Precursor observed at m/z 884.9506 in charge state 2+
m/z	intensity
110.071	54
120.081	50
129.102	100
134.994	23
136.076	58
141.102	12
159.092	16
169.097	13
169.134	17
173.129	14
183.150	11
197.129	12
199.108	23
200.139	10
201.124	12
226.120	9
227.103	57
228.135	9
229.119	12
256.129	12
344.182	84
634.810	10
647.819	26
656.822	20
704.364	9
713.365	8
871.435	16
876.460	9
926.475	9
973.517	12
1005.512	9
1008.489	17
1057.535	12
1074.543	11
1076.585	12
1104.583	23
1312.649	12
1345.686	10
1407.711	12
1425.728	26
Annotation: 344.182 (y3+), 169.097 (b2+), 256.129 (b3+), 1074.543 (b10+), 1312.649 (b12+), 656.822 (b12++), 1425.728 (b13+), 713.365 (b13++), 229.119 (y2-H2O+), 647.819 (b12-H2O++), 1407.711 (b13-H2O+), 704.364 (b13-H2O++), 141.102 (a2+), 228.135 (a3+), 110.071 (imm. H)
Interpretation: APSIMKSLMDHTIPEV, 0.90
Mods: none
Mass error: -1.9 ppm
Matched intensity: 37%
Cleavages seen: 5 of 15
Organism: Homo sapiens

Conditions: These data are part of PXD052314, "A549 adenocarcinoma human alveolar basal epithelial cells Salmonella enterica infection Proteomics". Organisms in this study: Escherichia coli and Homo sapiens. A protease was not used on the sample before the peptides were measured. Mass spectrometer Orbitrap Exploris 480, fragmentation HCD.